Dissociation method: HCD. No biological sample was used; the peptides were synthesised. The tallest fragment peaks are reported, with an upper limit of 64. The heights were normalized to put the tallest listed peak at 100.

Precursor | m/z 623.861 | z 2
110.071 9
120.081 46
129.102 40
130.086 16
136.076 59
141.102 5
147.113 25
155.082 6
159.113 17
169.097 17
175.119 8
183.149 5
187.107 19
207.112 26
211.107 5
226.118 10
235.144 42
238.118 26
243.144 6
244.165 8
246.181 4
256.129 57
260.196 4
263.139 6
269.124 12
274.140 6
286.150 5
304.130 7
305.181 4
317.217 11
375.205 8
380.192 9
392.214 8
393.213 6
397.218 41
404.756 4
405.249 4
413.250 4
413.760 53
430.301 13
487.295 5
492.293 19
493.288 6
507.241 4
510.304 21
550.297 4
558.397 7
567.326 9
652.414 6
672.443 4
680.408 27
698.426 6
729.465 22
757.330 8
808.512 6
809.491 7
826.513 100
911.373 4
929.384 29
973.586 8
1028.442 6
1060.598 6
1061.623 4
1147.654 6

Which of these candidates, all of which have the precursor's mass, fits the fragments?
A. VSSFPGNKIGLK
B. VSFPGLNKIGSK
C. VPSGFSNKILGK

Answer A: VSSFPGNKIGLK. Ion matches (b and y): 14 for A, 4 for B and 6 for C.

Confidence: high, 99%
What each peak is:
120.08 → imm. F
129.10 → y1-H2O
130.09 → y1-NH3
147.11 → y1
155.08 → internal PG
159.11 → a2
169.10 → b2-H2O
187.11 → b2
243.14 → internal NK
256.13 → b3-H2O
260.20 → y2
269.12 → internal PGN
274.14 → b3
317.22 → y3
397.22 → internal PGNK
405.25 → y8-NH3^2
413.25 → internal GNKI
413.76 → y8^2
430.30 → y4
487.30 → y9^2
510.30 → internal PGNKI
558.40 → y5
567.33 → internal PGNKIG
672.44 → y6
729.47 → y7
809.49 → y8-NH3
826.51 → y8
973.59 → y9
1147.65 → y11